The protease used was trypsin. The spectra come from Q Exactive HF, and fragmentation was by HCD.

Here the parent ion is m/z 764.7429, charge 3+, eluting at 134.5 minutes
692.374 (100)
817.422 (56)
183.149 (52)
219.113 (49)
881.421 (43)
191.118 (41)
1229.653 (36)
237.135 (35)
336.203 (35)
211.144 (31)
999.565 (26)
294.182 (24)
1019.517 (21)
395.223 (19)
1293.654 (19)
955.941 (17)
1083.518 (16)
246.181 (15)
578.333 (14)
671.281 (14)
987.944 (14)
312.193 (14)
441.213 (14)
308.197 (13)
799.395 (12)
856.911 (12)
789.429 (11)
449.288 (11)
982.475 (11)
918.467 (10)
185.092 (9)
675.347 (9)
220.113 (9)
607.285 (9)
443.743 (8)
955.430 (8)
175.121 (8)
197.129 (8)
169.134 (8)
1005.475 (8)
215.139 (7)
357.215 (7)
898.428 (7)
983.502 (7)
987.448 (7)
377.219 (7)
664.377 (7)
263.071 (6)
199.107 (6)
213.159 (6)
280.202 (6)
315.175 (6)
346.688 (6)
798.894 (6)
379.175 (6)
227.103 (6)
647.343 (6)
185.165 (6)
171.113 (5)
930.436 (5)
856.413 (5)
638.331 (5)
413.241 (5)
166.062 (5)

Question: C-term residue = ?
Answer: Arginine (R)

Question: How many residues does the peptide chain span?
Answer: 20 residues long.

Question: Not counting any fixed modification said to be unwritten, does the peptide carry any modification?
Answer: Yes; oxidation on M19.

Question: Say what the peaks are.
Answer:
- y1, 175.121
- y3, 379.175
- y5, 671.281
- y7, 881.421
- y7^2, 441.213
- y8, 982.475
- y9, 1083.518
- y11, 1293.654
- b2, 237.135
- b3, 336.203
- b4, 449.288
- b5, 578.333
- b6, 692.374
- b6^2, 346.688
- b7, 789.429
- b7^2, 395.223
- b8^2, 443.743
- b9, 999.565
- y3-CH4SO, 315.175
- y5-CH4SO, 607.285
- y7-CH4SO, 817.422
- y8-CH4SO, 918.467
- y9-CH4SO, 1019.517
- y11-CH4SO, 1229.653
- y11-H2O^2, 638.331
- b6-NH3, 675.347
- a6, 664.377
- internal-TP-CO, 171.113
- internal-PI-CO, 183.149
- internal-VI-CO, 185.165
- internal-LT-H2O, 197.129
- internal-TP, 199.107
- internal-PI, 211.144
- internal-VI, 213.159
- internal-LT, 215.139
- internal-PLT-H2O, 294.182
- internal-PPI, 308.197
- internal-PLT, 312.193
- internal-PLTT, 413.241

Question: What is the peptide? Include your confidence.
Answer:
1. VHVIENPPIPLTTPIYEGM(+15.99)R, confident, 99%

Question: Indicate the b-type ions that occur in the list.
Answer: b2, b3, b4, b5, b6, b7, b8 and b9.

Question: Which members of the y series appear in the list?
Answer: y1, y3, y5, y7, y8, y9 and y11.

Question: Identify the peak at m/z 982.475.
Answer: That's y8 at m/z 982.475, in other words the last 8 residues (TPIYEGMR), charge 1+.